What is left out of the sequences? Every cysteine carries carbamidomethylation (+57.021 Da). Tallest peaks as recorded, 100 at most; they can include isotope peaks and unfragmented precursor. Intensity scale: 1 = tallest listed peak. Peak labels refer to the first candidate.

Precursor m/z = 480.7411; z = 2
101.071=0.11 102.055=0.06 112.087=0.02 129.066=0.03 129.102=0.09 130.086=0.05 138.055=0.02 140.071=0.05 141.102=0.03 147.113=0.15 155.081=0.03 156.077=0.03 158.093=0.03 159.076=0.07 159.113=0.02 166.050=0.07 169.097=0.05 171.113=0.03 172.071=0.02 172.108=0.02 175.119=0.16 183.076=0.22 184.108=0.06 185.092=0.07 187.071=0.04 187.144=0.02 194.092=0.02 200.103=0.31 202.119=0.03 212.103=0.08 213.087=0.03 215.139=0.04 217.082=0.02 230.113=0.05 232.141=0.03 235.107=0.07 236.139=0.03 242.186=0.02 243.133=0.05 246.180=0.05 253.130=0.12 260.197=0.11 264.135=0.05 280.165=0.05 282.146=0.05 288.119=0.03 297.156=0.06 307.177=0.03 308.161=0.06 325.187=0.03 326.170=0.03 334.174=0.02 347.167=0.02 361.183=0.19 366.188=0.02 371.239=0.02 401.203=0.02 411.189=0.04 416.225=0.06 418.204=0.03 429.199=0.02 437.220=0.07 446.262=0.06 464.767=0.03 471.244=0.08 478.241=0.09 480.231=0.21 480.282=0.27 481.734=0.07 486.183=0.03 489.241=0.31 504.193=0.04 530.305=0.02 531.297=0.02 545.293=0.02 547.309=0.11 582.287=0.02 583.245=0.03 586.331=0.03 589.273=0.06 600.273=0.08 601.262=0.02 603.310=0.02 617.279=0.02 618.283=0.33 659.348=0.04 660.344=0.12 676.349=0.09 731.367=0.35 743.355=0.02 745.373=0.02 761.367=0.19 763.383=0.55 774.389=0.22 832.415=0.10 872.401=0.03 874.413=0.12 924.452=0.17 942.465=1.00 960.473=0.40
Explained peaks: a1 (101.071), immonium E (102.055), immonium R-NH3 (112.087), y1-NH3 (158.093), y1 (175.119), a2 (202.119), b2-H2O (212.103), b2-NH3 (213.087), b2 (230.113), b3-H2O (325.187), b3-NH3 (326.170), y3 (361.183), y6^2+ (366.188), y4 (489.241), b5-H2O (582.287), y5-H2O (600.273), y5-NH3 (601.262), y5 (618.283), y6 (731.367), y7 (832.415), precursor (960.473)
Putative peptide: QTLEQGER
Confidence: 0.99
Modifications: none
Formula: C38H65N13O16
Explained intensity: 28%
Backbone bonds with an ion: 6 of 7
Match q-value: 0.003
Measured neutral mass: 959.468 Da
Residues whose order the peaks leave open: G6-E7

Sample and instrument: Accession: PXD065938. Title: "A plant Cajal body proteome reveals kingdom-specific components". Source species: Nicotiana benthamiana. Experimental condition: material: leaf nuclear fractions and isolated Cajal bodies; extract: fluorescence-activated sorted nuclei and particles, crosslink reversed; method: label-free, Orbitrap Exploris 480, top20 HCD; pooled peak list. Proteolysis was carried out with trypsin. Multiply charged fragments may be listed at their singly charged m/z, since the data were charge-deconvoluted.